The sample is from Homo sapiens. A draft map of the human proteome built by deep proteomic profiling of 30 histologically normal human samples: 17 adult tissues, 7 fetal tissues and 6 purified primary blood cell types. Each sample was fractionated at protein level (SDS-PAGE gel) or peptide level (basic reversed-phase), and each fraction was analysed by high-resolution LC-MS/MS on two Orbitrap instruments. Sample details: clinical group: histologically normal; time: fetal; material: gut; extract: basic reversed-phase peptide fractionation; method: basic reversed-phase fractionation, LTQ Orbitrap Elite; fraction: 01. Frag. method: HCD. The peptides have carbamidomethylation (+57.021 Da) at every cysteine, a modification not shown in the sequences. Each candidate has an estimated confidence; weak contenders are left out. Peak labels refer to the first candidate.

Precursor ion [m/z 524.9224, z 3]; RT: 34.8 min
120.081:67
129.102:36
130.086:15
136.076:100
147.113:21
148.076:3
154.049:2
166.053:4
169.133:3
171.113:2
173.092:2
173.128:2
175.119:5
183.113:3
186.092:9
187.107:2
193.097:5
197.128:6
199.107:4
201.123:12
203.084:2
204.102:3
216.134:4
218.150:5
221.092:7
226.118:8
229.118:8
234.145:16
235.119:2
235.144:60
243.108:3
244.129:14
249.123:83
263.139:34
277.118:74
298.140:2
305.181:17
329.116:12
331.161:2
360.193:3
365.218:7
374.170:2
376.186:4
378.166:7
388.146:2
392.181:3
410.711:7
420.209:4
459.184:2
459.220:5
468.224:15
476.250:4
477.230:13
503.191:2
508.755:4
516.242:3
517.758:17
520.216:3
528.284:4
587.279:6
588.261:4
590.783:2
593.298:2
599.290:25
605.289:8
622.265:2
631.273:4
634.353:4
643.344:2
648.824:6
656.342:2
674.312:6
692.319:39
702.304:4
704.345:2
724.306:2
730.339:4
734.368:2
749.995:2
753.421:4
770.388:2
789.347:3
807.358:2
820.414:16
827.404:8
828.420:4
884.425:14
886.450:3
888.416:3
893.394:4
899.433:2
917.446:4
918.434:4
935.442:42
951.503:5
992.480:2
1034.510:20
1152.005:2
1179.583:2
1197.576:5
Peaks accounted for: y1 +K 147.113, y2 +S 234.145, y3 +A 305.181, y4 +D 420.209, y5 +G 477.230, y6 +Q 605.289, y7 +S 692.319, y8 +K 820.414, y8^2 410.711, y9 +D 935.442, y9^2 468.224, y10 +V 1034.510, y10^2 517.758, y11 +Y 1197.576, y11^2 599.290, y12^2 +V 648.824, b2 +FE 277.118, b3 +V 376.186, y1-18 129.102, y1-17 130.086, y2-18 216.134, y5-18 459.220, y6-18 587.279, y6-17 588.261, y7-18 674.312, y10-18^2 508.755, y11-17^2 590.783, y13-18^2 704.345, a2 249.123, internal-EV-28 201.123, internal-EV 229.118, internal-VY-28 235.144, internal-DK 244.129, internal-VY 263.139, internal-DKS 331.161, internal-EVY-18 374.170, internal-YVD 378.166, internal-SQGD 388.146, internal-EVY 392.181, Imm-F 120.081, Imm-Y 136.076
Match: FEVYVDKSQGDASK
Certainty: firm
Modified residues: none
Elemental formula: C69H105N17O25
Precursor mass error: -0.9 ppm
Share of listed intensity explained: 79%
Cleavages seen: 12 of 13
Protein: Filamin-A (FLNA, P21333)
Location: 370-383
Precursor neutral mass: 1571.745 Da
Stretches of unproven order: F1-E2
Probable co-eluting peptide: YGGGGQYFAK (2+, m/z 524.25): y2 218.150, b2 221.092, y3 365.218, b6 520.216, y4 528.284, y5 656.342, y8 827.404, y9 884.425